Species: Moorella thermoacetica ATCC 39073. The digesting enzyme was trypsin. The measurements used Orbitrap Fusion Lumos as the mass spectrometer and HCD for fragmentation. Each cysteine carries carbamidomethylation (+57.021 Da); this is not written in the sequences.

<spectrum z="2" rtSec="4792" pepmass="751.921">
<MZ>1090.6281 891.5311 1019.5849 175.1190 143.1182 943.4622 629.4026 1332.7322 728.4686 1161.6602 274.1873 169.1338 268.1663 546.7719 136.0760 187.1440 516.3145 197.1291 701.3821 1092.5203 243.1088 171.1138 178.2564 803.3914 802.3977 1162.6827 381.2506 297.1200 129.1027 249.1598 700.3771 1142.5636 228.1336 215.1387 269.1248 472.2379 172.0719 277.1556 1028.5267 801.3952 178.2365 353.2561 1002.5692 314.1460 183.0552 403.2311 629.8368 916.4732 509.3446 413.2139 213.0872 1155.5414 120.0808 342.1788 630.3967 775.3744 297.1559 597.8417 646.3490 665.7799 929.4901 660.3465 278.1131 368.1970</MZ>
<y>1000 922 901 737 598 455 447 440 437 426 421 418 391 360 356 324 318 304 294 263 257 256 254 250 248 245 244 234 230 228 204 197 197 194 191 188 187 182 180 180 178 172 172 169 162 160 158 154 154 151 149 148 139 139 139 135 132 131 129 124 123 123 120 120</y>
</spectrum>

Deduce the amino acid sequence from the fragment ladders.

The 2+ precursor at m/z 751.921 corresponds to a neutral mass of 1501.827 Da.

Reading from the C-terminal end, the y series starts at water plus a proton (19.018):
y1 175.1190: +156.1012 = R
y2 274.1873: +99.0683 = V
y3 403.2311: +129.0438 = E
y4 516.3145: +113.0834 = L/I
y5 629.4026: +113.0881 = L/I
y6 728.4686: +99.0660 = V
y7 891.5311: +163.0625 = Y
y8 1019.5849: +128.0538 = Q
y9 1090.6281: +71.0432 = A
y10 1161.6602: +71.0321 = A
y12 1332.7322: +171.0720 = a gap consistent with G + N
From the last y ion to the intact peptide (MH+): 170.10 = a gap consistent with A + V, or G + L/I

b-ion ladder, read starting at the N-terminus, from a single proton (1.007):
b2 171.1138: +170.1065 = a gap consistent with A + V, or G + L/I
b3 228.1336: +57.0198 = G
b4 342.1788: +114.0452 = N
b5 413.2139: +71.0351 = A
b(n) 775.3744: +362.1605 = residues left unassigned

That gives {170.1065}GNAAQYVLLEVR; these steps do not settle the rest. I and L are not distinguished.

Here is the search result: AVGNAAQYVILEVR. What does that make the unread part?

170.1065 = AV (calculated 170.106)
The peptide's calculated mass is 1501.825 Da.

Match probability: 99%
Explained peaks:
136.0760  imm. Y
143.1182  a2
171.1138  b2
172.0719  int. GN
175.1190  y1
228.1336  b3
243.1088  int. GNA
274.1873  y2
314.1460  int. GNAA
342.1788  b4
403.2311  y3
413.2139  b5
516.3145  y4
629.4026  y5
629.8368  y11-NH3++
728.4686  y6
775.3744  b8
891.5311  y7
1002.5692  y8-NH3
1019.5849  y8
1090.6281  y9
1161.6602  y10
1332.7322  y12